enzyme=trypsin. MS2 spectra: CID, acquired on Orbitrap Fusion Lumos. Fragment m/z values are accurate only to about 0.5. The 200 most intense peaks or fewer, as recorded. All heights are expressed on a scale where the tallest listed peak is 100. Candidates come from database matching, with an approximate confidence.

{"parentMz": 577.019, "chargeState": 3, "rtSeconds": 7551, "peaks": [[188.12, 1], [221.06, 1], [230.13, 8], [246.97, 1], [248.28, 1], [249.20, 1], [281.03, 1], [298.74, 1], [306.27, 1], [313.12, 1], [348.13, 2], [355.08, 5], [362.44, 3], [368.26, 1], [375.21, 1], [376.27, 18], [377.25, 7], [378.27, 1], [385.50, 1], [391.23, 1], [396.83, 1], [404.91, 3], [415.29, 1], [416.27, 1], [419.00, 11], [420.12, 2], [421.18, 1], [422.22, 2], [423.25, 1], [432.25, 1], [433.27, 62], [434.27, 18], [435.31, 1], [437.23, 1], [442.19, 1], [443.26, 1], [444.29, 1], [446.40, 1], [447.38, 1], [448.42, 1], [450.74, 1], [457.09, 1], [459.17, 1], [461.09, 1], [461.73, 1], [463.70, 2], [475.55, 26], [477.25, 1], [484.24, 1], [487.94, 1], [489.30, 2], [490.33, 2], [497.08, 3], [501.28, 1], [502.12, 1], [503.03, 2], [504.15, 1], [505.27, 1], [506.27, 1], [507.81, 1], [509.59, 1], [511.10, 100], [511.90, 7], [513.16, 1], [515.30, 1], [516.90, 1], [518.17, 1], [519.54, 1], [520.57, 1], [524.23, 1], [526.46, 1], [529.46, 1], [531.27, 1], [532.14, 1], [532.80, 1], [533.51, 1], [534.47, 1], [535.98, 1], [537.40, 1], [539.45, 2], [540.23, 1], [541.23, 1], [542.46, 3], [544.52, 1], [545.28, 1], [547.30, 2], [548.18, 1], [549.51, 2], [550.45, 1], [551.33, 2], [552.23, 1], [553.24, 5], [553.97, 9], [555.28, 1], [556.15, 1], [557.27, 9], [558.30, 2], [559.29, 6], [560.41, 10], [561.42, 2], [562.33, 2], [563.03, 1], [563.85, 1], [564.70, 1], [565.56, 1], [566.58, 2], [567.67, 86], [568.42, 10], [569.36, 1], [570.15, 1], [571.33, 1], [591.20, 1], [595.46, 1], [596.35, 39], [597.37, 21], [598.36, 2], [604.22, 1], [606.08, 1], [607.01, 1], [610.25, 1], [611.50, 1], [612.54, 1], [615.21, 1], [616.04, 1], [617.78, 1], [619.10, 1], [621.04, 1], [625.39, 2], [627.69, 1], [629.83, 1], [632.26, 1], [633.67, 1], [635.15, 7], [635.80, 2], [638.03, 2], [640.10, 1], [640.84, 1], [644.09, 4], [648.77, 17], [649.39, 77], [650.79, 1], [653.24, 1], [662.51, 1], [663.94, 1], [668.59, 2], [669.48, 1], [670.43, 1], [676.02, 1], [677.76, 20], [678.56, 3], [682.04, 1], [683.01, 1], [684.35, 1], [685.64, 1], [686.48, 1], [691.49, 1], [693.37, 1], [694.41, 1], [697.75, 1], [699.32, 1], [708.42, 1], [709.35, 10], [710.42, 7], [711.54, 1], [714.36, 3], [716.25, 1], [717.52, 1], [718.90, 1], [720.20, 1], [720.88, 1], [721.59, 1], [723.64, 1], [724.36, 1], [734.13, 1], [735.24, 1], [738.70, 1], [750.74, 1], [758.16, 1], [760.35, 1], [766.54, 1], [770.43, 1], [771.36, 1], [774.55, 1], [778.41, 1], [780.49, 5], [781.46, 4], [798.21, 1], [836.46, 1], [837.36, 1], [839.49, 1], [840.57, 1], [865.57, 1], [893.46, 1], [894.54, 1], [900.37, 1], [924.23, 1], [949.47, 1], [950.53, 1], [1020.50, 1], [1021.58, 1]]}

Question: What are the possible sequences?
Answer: (tmt)-DHQLLLAIYGK(tmt) (99%)

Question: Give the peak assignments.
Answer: 511.10 is b7++; 567.67 is b8++; 433.27 is y2; 596.35 is y3; 475.55 is b6++; 677.76 is b10++; 376.27 is y1; 434.27 is y2 iso1; 648.77 is b9++; 419.00 is b5++; 560.41 is y8++; 709.35 is y4; 377.25 is y1 iso1; 780.49 is y5; 362.44 is b4++